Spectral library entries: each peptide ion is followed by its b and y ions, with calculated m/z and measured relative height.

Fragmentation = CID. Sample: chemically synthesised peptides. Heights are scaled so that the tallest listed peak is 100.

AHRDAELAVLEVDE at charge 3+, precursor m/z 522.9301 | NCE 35
    [148.060,1.9] y1
    [183.106,0.2] b3^2+
    [209.103,0.2] b2
    [263.087,28.9] y2
    [276.138,0.3] b5^2+
    [340.659,0.4] b6^2+
    [362.156,12.2] y3
    [365.204,1.5] b3
    [397.201,1.6] b7^2+
    [432.720,4.0] b8^2+
    [480.231,1.7] b4
    [482.254,14.4] b9^2+
    [491.198,7.1] y4
    [538.796,12.2] b10^2+
    [551.268,0.1] b5
    [603.317,60.9] b11^2+
    [604.282,61.0] y5
    [652.852,83.9] b12^2+
    [679.844,0.5] y12^2+
    [680.311,0.5] b6
    [703.351,1.5] y6
    [710.365,100.0] b13^2+
    [748.373,0.4] y13^2+
    [774.388,0.4] y7
    [793.395,0.5] b7
    [864.432,0.6] b8
    [887.472,0.2] y8
    [963.501,1.7] b9
    [1076.585,0.5] b10
    [1205.627,0.1] b11

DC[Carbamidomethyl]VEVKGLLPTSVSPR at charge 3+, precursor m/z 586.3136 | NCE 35
    [175.119,0.6] y1
    [229.640,0.6] y4^2+
    [272.172,2.3] y2
    [273.156,0.5] y5^2+
    [276.065,7.4] b2
    [359.204,11.8] y3
    [366.173,0.2] b6^2+
    [372.206,100.0] y7^2+
    [375.133,4.3] b3
    [428.748,12.2] y8^2+
    [451.226,4.6] b8^2+
    [458.272,13.7] y4
    [485.290,2.2] y9^2+
    [504.176,6.8] b4
    [507.768,42.1] b9^2+
    [545.304,17.1] y5
    [556.294,3.6] b10^2+
    [577.848,11.8] y11^2+
    [603.244,13.4] b5
    [627.382,5.2] y12^2+
    [646.352,7.6] y6
    [650.334,3.5] b12^2+
    [691.904,14.9] y13^2+
    [731.339,2.2] b6
    [741.438,19.0] y14^2+
    [743.385,55.8] b14^2+
    [743.405,55.8] y7
    [788.361,1.7] b7
    [791.911,0.3] b15^2+
    [821.453,6.8] y15^2+
    [856.489,1.3] y8
    [901.445,13.3] b8
    [969.573,1.0] y9
    [1014.529,68.2] b9
    [1026.594,0.6] y10
    [1111.582,0.1] b10
    [1212.629,0.2] b11
    [1253.758,0.1] y12
    [1299.661,0.1] b12

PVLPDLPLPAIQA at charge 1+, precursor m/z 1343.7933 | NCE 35
    [402.235,0.1] y4
    [407.265,1.5] b4
    [499.287,35.0] y5
    [522.292,5.3] b5
    [612.372,1.5] y6
    [635.376,17.3] b6
    [709.424,56.8] y7
    [732.429,9.3] b7
    [822.508,31.1] y8
    [845.513,75.6] b8
    [937.535,1.1] y9
    [942.566,3.2] b9
    [1013.603,27.8] b10
    [1034.588,100.0] y10
    [1126.687,71.0] b11
    [1147.672,47.6] y11
    [1246.741,0.7] y12
    [1254.746,70.8] b12

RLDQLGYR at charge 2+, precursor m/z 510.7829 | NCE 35
    [175.119,15.0] y1
    [254.648,0.9] y4^2+
    [257.143,0.3] b4^2+
    [270.192,7.0] b2
    [313.685,9.1] b5^2+
    [318.677,1.4] y5^2+
    [338.182,2.2] y2
    [342.195,0.7] b6^2+
    [376.190,0.3] y6^2+
    [385.219,100.0] b3
    [395.204,5.9] y3
    [423.727,0.8] b7^2+
    [432.732,0.4] y7^2+
    [508.288,0.1] y4
    [513.278,4.2] b4
    [626.362,15.9] b5
    [636.346,81.7] y5
    [683.383,26.7] b6
    [751.373,17.8] y6
    [846.447,28.5] b7
    [864.457,19.9] y7

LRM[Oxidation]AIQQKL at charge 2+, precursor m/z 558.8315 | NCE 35
    [244.636,0.7] b4^2+
    [260.197,20.2] y2
    [270.192,7.7] b2
    [301.178,1.7] b5^2+
    [315.203,0.1] y5^2+
    [365.207,7.1] b6^2+
    [388.255,8.1] y3
    [417.228,3.3] b3
    [424.239,2.0] y7^2+
    [429.237,7.8] b7^2+
    [488.265,12.9] b4
    [493.284,23.3] b8^2+
    [502.289,63.1] y8^2+
    [516.314,7.9] y4
    [601.349,81.2] b5
    [629.398,3.3] y5
    [700.435,2.0] y6
    [729.408,74.9] b6
    [847.471,5.7] y7
    [857.466,100.0] b7
    [985.561,2.4] b8
    [1003.572,0.3] y8

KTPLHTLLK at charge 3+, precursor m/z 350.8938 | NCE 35
    [115.579,0.1] b2^2+
    [147.113,1.9] y1
    [187.144,0.2] y3^2+
    [230.150,0.5] b2
    [237.668,0.4] y4^2+
    [260.197,0.8] y2
    [289.176,3.3] b5^2+
    [306.197,1.5] y5^2+
    [327.203,0.1] b3
    [339.700,100.0] b6^2+
    [362.739,0.5] y6^2+
    [373.281,1.7] y3
    [396.242,1.2] b7^2+
    [411.266,15.7] y7^2+
    [440.287,1.7] b4
    [452.784,6.6] b8^2+
    [461.790,12.0] y8^2+
    [474.329,6.0] y4
    [577.346,0.2] b5
    [611.388,1.1] y5
    [678.393,0.1] b6
    [724.472,0.3] y6
    [791.477,0.1] b7
    [821.524,0.1] y7

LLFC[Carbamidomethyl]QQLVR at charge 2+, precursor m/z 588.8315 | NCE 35
    [175.119,3.5] y1
    [227.175,9.6] b2
    [258.169,0.2] y4^2+
    [274.187,8.0] y2
    [322.198,0.1] y5^2+
    [374.244,3.3] b3
    [387.271,8.3] y3
    [402.213,2.7] y6^2+
    [475.747,100.0] y7^2+
    [515.330,9.1] y4
    [532.289,7.7] y8^2+
    [534.274,3.0] b4
    [643.389,18.2] y5
    [662.333,2.1] b5
    [790.392,3.8] b6
    [803.419,25.1] y6
    [903.476,5.6] b7
    [950.488,42.7] y7
    [1002.544,11.4] b8
    [1063.572,0.9] y8

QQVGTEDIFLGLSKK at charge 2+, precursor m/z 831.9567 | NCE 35
    [257.124,4.0] b2
    [275.208,2.0] y2
    [356.193,8.1] b3
    [362.240,13.6] y3
    [413.214,10.2] b4
    [453.295,5.1] y8^2+
    [475.324,8.8] y4
    [514.262,5.7] b5
    [532.345,41.2] y5
    [575.329,8.2] y10^2+
    [625.853,17.9] y11^2+
    [643.305,12.3] b6
    [645.429,34.8] y6
    [654.364,43.2] y12^2+
    [703.898,36.4] y13^2+
    [758.332,30.2] b7
    [758.904,30.2] b14^2+
    [767.927,100.0] y14^2+
    [792.498,66.0] y7
    [871.416,13.6] b8
    [905.582,63.6] y8
    [1018.484,7.6] b9
    [1020.609,35.3] y9
    [1131.568,15.5] b10
    [1149.651,23.7] y10
    [1188.589,6.4] b11
    [1250.699,13.8] y11
    [1301.674,3.9] b12
    [1307.721,28.9] y12
    [1388.706,7.6] b13
    [1406.789,50.0] y13
    [1516.801,5.3] b14
    [1534.848,4.5] y14

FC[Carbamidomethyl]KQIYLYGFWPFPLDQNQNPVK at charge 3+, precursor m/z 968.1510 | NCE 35
    [293.171,0.6] y5^2+
    [308.106,2.0] b2
    [339.176,0.5] b5^2+
    [343.234,9.6] y3
    [350.193,1.4] y6^2+
    [436.201,2.8] b3
    [457.277,3.1] y4
    [477.249,3.7] b7^2+
    [528.278,1.0] y9^2+
    [564.260,6.1] b4
    [576.804,33.6] y10^2+
    [585.336,8.2] y5
    [587.292,4.1] b9^2+
    [650.338,3.1] y11^2+
    [677.344,12.7] b5
    [698.865,100.0] y12^2+
    [699.378,56.1] y6
    [753.866,31.3] b11^2+
    [791.904,49.2] y13^2+
    [802.392,25.3] b12^2+
    [827.437,22.9] y7
    [840.407,52.7] b6
    [865.438,17.2] y14^2+
    [893.949,62.0] y15^2+
    [924.453,38.0] b14^2+
    [942.464,26.0] y8
    [953.491,30.9] b7
    [975.481,2.8] y16^2+
    [1032.023,16.9] y17^2+
    [1038.508,19.8] b16^2+
    [1055.548,9.5] y9
    [1102.537,6.6] b17^2+
    [1113.555,15.6] y18^2+
    [1116.555,28.1] b8
    [1152.601,78.1] y10
    [1159.559,5.8] b18^2+
    [1173.576,13.1] b9
    [1223.588,15.0] b19^2+
    [1280.609,12.9] b20^2+
    [1299.669,11.1] y11
    [1320.645,39.2] b10
    [1329.136,3.3] b21^2+
    [1378.670,6.8] b22^2+
    [1396.722,80.4] y12
    [1506.724,38.2] b11
    [1582.801,5.7] y13
    [1603.777,2.2] b12
    [1729.870,0.8] y14
    [1750.845,9.2] b13
    [1786.891,0.9] y15

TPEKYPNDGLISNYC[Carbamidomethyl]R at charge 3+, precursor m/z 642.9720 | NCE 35
    [199.108,1.6] b2
    [306.632,0.4] y4^2+
    [310.158,0.4] b5^2+
    [328.150,1.9] b3
    [335.150,3.7] y2
    [350.148,2.6] y5^2+
    [406.690,17.5] y6^2+
    [415.706,0.8] b7^2+
    [456.245,3.6] b4
    [463.232,1.9] y7^2+
    [473.219,12.7] b8^2+
    [491.742,1.5] y8^2+
    [498.213,12.5] y3
    [501.730,4.7] b9^2+
    [549.256,27.9] y9^2+
    [558.272,61.9] b10^2+
    [606.277,21.9] y10^2+
    [612.256,26.5] y4
    [614.814,72.9] b11^2+
    [619.309,6.0] b5
    [654.804,3.5] y11^2+
    [658.330,6.3] b12^2+
    [699.288,100.0] y5
    [715.352,7.0] b13^2+
    [716.361,2.1] b6
    [796.883,3.4] b14^2+
    [800.383,4.0] y13^2+
    [812.372,50.8] y6
    [830.404,2.9] b7
    [864.904,10.4] y14^2+
    [876.898,2.8] b15^2+
    [925.456,3.0] y7
    [945.431,4.3] b8
    [982.477,6.4] y8
    [1002.453,3.0] b9
    [1097.504,2.6] y9
    [1115.537,20.0] b10
    [1211.547,0.3] y10
    [1228.621,1.2] b11
    [1315.653,0.1] b12

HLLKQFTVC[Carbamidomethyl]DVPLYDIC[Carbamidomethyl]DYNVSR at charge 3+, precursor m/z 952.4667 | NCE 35
    [361.219,1.8] y3
    [364.234,1.9] b3
    [377.180,1.5] y6^2+
    [384.232,1.0] b6^2+
    [457.195,1.7] y7^2+
    [475.262,7.4] y4
    [484.290,4.7] b8^2+
    [492.329,4.7] b4
    [564.305,3.1] b9^2+
    [571.251,4.2] y9^2+
    [620.388,3.6] b5
    [621.819,17.8] b10^2+
    [638.326,13.6] y5
    [652.782,3.8] y10^2+
    [671.353,41.6] b11^2+
    [709.324,4.6] y11^2+
    [719.879,8.1] b12^2+
    [753.353,17.3] y6
    [757.851,100.0] y12^2+
    [767.456,15.5] b6
    [776.421,19.6] b13^2+
    [807.385,15.6] y13^2+
    [857.953,27.5] b14^2+
    [864.898,5.1] y14^2+
    [868.504,8.9] b7
    [913.383,49.4] y7
    [915.466,44.5] b15^2+
    [944.914,6.3] y15^2+
    [967.572,8.6] b8
    [972.008,15.5] b16^2+
    [994.448,3.6] y16^2+
    [1026.467,18.1] y8
    [1044.972,3.8] y17^2+
    [1052.024,8.2] b17^2+
    [1109.537,12.1] b18^2+
    [1118.506,3.7] y18^2+
    [1127.603,6.0] b9
    [1141.494,39.0] y9
    [1182.535,3.1] y19^2+
    [1191.069,7.3] b19^2+
    [1242.630,6.6] b10
    [1246.583,6.0] y20^2+
    [1248.090,8.3] b20^2+
    [1297.625,11.7] b21^2+
    [1303.125,5.5] y21^2+
    [1304.558,30.7] y10
    [1341.141,3.9] b22^2+
    [1341.698,54.6] b11
    [1359.667,3.6] y22^2+
    [1417.642,6.2] y11
    [1514.694,60.5] y12
    [1551.835,1.9] b13
    [1613.763,3.2] y13
    [1714.899,0.2] b14
    [1728.790,1.7] y14
    [1888.820,1.5] y15
    [1943.010,0.2] b16

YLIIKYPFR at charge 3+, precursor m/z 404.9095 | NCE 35
    [175.119,0.4] y1
    [210.124,1.7] y3^2+
    [277.155,19.2] b2
    [291.655,3.1] y4^2+
    [316.213,0.4] b5^2+
    [322.187,0.9] y2
    [355.703,4.4] y5^2+
    [390.239,5.0] b3
    [397.744,0.9] b6^2+
    [412.245,4.4] y6^2+
    [419.240,11.7] y3
    [446.271,0.1] b7^2+
    [468.787,100.0] y7^2+
    [503.323,0.9] b4
    [525.329,6.8] y8^2+
    [582.303,5.0] y4
    [631.418,0.7] b5
    [710.398,2.0] y5
    [794.481,0.4] b6
    [823.482,0.1] y6
    [891.534,0.1] b7

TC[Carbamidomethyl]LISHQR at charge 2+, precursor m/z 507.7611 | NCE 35
    [175.119,13.4] y1
    [262.086,60.4] b2
    [264.138,3.3] y4^2+
    [303.178,12.8] y2
    [375.170,54.2] b3
    [377.222,17.9] y6^2+
    [420.705,3.3] b7^2+
    [440.236,28.6] y3
    [457.237,17.8] y7^2+
    [488.254,18.0] b4
    [527.268,100.0] y4
    [575.286,3.3] b5
    [640.353,74.1] y5
    [712.345,7.1] b6
    [753.437,81.0] y6
    [840.403,7.4] b7
    [913.467,0.8] y7